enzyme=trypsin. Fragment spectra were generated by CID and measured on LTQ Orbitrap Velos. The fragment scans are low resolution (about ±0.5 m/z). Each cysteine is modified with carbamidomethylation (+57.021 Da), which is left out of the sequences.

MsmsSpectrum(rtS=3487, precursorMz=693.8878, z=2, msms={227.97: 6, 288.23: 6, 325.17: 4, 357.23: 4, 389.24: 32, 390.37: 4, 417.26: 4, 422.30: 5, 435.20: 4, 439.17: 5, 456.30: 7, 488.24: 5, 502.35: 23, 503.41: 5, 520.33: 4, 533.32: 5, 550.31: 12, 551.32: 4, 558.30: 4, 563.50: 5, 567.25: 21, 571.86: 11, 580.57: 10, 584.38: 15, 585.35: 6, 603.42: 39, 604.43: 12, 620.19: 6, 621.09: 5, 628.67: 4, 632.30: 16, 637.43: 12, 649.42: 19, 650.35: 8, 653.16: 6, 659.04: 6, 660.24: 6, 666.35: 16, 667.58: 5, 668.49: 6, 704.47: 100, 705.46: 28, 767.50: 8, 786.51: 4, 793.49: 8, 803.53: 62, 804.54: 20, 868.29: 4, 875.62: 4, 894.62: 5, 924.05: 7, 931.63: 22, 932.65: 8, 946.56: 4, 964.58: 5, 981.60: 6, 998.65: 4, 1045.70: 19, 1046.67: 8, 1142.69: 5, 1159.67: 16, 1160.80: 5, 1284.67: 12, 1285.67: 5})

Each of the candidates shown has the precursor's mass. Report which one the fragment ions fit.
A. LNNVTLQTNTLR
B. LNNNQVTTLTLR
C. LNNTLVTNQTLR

B
b and y ions matched in the spectrum: 11 for A, 15 for B and 8 for C.

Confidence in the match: high
Fragment annotation: 288.23 (y2+) | 325.17 (b3-NH3+) | 389.24 (y3+) | 390.37 (y3+ iso1) | 439.17 (b4-NH3+) | 456.30 (b4+) | 502.35 (y4+) | 503.41 (y4+ iso1) | 567.25 (b5-NH3+) | 580.57 (y10++) | 584.38 (b5+) | 603.42 (y5+) | 604.43 (y5+ iso1) | 637.43 (y11++) | 666.35 (b6-NH3+) | 704.47 (y6+) | 705.46 (y6+ iso1) | 786.51 (y7-NH3+) | 803.53 (y7+) | 804.54 (y7+ iso1) | 931.63 (y8+) | 932.65 (y8+ iso1) | 981.60 (b9-NH3+) | 998.65 (b9+) | 1045.70 (y9+) | 1046.67 (y9+ iso1) | 1142.69 (y10-NH3+) | 1159.67 (y10+) | 1160.80 (y10+ iso1)